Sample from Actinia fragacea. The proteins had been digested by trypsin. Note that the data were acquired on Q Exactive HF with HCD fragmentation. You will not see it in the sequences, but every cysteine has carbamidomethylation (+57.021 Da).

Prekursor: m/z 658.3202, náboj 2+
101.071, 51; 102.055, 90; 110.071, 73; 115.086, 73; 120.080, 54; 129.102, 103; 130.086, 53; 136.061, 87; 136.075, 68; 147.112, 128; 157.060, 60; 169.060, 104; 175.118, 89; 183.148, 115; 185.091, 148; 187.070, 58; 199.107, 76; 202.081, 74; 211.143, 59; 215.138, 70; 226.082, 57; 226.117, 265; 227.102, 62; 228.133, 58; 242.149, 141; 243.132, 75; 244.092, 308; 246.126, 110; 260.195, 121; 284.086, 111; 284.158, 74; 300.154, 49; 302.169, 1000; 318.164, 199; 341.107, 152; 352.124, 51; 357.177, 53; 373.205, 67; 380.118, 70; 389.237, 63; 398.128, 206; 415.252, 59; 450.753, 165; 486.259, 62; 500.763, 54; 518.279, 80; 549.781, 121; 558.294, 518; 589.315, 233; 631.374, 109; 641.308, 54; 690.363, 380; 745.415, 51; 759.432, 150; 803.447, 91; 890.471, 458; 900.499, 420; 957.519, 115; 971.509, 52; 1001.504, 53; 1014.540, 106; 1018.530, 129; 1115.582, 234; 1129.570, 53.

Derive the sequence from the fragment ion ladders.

The precursor sits at m/z 658.3202 with charge 2+, so the neutral mass is 1314.626 Da.

Stepping through the y ions from the C-terminus, beginning from water plus a proton (19.018):
y1 147.112: +128.094 = K
y2 260.195: +113.083 = L/I
y3 389.237: +129.042 = E
y4 518.279: +129.042 = E
y5 589.315: +71.036 = A
y6 690.363: +101.048 = T
y7 803.447: +113.084 = L/I
y8 900.499: +97.052 = P
y9 957.519: +57.020 = G
y10 1014.540: +57.021 = G
y11 1129.570: +115.030 = D
Last y ion to MH+: 186.06 = a gap that could be W, or A + D, or E + G

Reading, N- to C-terminus: <gap 186.06>DGGPLTAEELK (unresolved stretches are given as masses). Leu and Ile weigh the same, so both are written L.

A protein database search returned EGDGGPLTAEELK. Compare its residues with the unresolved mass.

EG weighs 186.064, for the gap of 186.06.
The peptide's calculated mass is 1314.630 Da.

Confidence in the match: 99%
Ion assignments: 900.499 -> y8 | 690.363 -> y6 | 589.315 -> y5 | 398.128 -> b5-18 | 450.753 -> y8^2+ | 341.107 -> b4-18 | 147.112 -> y1 | 260.195 -> y2 | 957.519 -> y9 | 284.086 -> b3-18 | 1014.540 -> y10 | 169.060 -> b2-18 | 129.102 -> y1-18 | 803.447 -> y7 | 102.055 -> a1 | 518.279 -> y4 | 389.237 -> y3 | 187.070 -> b2 | 641.308 -> PLTAEE internal | 130.086 -> y1-17 | 1129.570 -> y11